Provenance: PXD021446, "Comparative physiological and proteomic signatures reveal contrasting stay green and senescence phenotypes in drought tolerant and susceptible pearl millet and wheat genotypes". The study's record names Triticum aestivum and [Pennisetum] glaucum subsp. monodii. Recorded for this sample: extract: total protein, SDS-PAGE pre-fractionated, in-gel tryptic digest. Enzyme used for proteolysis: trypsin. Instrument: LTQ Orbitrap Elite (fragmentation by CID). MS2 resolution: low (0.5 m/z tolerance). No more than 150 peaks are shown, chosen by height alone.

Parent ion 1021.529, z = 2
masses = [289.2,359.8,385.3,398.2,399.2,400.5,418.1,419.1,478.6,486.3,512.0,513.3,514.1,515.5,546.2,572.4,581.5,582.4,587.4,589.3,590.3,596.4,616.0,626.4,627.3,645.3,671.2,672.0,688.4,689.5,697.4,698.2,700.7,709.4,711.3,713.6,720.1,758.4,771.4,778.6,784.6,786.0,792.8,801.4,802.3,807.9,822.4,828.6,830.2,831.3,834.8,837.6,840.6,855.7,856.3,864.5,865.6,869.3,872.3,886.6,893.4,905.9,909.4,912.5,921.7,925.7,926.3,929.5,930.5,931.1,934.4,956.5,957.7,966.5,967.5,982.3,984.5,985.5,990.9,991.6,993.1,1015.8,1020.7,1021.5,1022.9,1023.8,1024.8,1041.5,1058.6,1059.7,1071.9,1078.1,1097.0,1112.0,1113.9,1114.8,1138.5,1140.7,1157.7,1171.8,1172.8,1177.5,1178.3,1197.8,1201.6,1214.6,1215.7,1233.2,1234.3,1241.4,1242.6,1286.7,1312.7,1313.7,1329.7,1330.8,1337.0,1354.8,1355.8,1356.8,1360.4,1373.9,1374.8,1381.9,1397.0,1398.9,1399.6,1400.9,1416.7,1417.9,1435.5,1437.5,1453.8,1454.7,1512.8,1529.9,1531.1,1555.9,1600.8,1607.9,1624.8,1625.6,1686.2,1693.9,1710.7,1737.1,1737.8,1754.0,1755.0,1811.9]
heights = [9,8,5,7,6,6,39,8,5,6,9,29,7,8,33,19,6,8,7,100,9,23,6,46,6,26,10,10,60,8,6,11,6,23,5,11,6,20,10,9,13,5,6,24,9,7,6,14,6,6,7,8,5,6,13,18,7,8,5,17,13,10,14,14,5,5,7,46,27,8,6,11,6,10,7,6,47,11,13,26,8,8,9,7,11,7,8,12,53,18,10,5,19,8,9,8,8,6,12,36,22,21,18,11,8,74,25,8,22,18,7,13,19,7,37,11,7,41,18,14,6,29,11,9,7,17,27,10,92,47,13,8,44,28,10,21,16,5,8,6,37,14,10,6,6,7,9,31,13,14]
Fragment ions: 289.2 -> y3 +GGR, 418.1 -> y4 +E, 589.3 -> y5 +K[Carbamyl], 688.4 -> y6 +V, 801.4 -> y7 +L, 929.5 -> y8 +Q, 1058.6 -> y9 +E, 1157.7 -> y10 +V, 1214.6 -> y11 +G, 1329.7 -> y12 +D, 1416.7 -> y13 +S, 1529.9 -> y14 +I, 1600.8 -> y15 +A, 513.3 -> b5, 626.4 -> b6 +I, 984.5 -> b10, 1354.8 -> b13 +EQL, 1453.8 -> b14 +V, 1624.8 -> b15 +K[Carbamyl], 1754.0 -> b16 +E, 912.5 -> y8-NH3, 1041.5 -> y9-NH3, 1312.7 -> y12-NH3, 1512.8 -> y14-NH3, 966.5 -> b10-H2O, 1607.9 -> b15-NH3, 419.1 -> y4 13C, 590.3 -> y5 13C, 627.3 -> b6 13C, 689.5 -> y6 13C, 802.3 -> y7 13C, 930.5 -> y8 13C, 985.5 -> b10 13C, 1059.7 -> y9 13C, 1215.7 -> y11 13C, 1313.7 -> y12-NH3 13C, 1330.8 -> y12 13C, 1355.8 -> b13 13C, 1417.9 -> y13 13C, 1454.7 -> b14 13C, 1531.1 -> y14 13C, 1755.0 -> b16 13C
Matches:
* DVVQAISDGVEQLVK[Carbamyl]EGGR (90%)
Mods: carbamylation on K15
Formula: C85H144N26O32
Monoisotopic mass: 2041.0440 Da
Cleavages seen: 13 of 18
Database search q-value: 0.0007
Protein match: Uncharacterized protein (CFC21_081353, A0A9R1I521)
Precursor neutral mass: 2041.043 Da